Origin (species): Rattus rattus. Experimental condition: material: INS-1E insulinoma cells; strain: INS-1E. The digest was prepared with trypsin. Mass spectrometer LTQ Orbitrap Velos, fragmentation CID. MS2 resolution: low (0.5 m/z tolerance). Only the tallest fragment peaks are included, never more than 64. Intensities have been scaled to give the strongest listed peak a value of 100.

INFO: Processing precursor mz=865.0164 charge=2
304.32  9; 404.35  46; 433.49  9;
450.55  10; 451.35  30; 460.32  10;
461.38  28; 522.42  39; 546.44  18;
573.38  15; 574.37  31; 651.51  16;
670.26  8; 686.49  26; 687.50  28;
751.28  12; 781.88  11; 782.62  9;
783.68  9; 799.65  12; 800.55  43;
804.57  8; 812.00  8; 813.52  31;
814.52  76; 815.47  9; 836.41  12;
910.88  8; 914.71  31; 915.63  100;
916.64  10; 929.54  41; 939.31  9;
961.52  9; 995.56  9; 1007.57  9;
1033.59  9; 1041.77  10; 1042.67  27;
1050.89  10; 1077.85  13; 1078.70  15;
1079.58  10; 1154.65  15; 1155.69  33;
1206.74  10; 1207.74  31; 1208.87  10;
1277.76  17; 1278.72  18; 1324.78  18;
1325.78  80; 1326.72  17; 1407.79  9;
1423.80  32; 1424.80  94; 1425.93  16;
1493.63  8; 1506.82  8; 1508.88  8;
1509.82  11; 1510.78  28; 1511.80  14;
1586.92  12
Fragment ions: y1 at 451.35; y2 at 522.42; y3 at 651.51; y4 at 814.52; y5 at 929.54; y6 at 1042.67; y7 at 1155.69; y9 at 1325.78; b1 at 404.35; b2 at 461.38; b3 at 574.37; b4 at 687.50; b5 at 800.55; b6 at 915.63; b7 at 1078.70; b8 at 1207.74; b9 at 1278.72; b5-H2O at 782.62; a3 at 546.44; a2 or y1-H2O at 433.49; y4 isotope at 815.47; b6 isotope at 916.64; b7 isotope at 1079.58; b8 isotope at 1208.87; y9 isotope at 1326.72
Possible identities:
* (itraq8)-VGLLLDYEAK(itraq8) - 99%
Molecular formula: C66[13C]14H133N17[15N]2O22 | Backbone bonds with an ion: 9 of 9 | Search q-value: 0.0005 | Protein match: SPRY domain-containing protein 4 (Spryd4, Q4FZT8) | Position in protein: 151-160